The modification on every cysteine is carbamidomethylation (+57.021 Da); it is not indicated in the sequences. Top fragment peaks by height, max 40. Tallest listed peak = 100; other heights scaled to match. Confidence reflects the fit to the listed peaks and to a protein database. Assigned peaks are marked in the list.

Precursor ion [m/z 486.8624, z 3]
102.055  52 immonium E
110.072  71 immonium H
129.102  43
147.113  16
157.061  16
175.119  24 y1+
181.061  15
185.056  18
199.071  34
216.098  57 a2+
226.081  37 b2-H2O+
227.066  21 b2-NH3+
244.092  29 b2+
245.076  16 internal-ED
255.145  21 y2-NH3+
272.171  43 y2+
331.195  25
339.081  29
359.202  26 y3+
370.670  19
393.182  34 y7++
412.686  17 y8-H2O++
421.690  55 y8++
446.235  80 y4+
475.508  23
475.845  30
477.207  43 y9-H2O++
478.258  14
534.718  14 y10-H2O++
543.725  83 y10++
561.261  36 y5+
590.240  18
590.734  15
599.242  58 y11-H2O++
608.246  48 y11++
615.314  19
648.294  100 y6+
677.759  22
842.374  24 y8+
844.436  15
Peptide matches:
1) NEEDEGHSN(deam)SSPR (99%)
Elemental formula: C55H83N19O28 | Monoisotopic mass: 1457.5655 Da | Precursor error: -0.1 ppm | Explained intensity: 73% | Bonds covered: 10 of 12 | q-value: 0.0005 | Source protein: Heterogeneous nuclear ribonucleoprotein D0 (Hnrnpd, Q60668) | Position in protein: 73-85 | Order not shown by the fragments: N1-E2, D4-E5

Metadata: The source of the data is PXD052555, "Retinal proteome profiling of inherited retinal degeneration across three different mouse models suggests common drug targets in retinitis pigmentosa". The sample was prepared from Mus musculus. Proteolytic enzyme: trypsin. Instrument = Q Exactive; fragmentation = HCD.